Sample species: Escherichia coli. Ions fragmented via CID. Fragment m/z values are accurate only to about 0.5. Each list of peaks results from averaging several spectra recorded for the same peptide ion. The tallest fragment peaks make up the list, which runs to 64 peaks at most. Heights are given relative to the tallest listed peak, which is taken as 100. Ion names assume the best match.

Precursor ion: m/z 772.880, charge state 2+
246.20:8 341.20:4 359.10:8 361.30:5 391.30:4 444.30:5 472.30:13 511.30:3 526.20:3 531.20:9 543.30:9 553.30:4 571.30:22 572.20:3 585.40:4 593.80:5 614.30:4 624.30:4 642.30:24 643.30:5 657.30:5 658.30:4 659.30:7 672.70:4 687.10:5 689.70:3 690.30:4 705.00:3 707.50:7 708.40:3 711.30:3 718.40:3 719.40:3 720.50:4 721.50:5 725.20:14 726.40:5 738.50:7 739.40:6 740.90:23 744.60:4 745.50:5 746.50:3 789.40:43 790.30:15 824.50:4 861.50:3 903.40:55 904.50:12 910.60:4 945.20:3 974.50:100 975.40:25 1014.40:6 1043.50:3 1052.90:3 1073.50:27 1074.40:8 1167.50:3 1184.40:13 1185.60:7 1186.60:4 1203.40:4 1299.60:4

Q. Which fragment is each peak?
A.
y2	246.20
y3	361.30
y5	531.20
y6	659.30
y8	903.40
y9	974.50
y10	1073.50
y11(2+)	593.80
b3	359.10
b4	472.30
b5	571.30
b6	642.30
b7	789.40
b9	1014.40
b11	1184.40
b12	1299.60
b3-H2O	341.20
b5-H2O	553.30
b6-H2O	624.30
b11-NH3	1167.50
a5	543.30
a6	614.30
a10	1043.50
b5 iso1	572.20
b6 iso1	643.30
b7 iso1	790.30
y8 iso1	904.50
y9 iso1	975.40
y10 iso1	1074.40
b11 iso1	1185.60

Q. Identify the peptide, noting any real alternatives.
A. GDWLVAM(ox)PQGLDAR
Chance of being right: 99%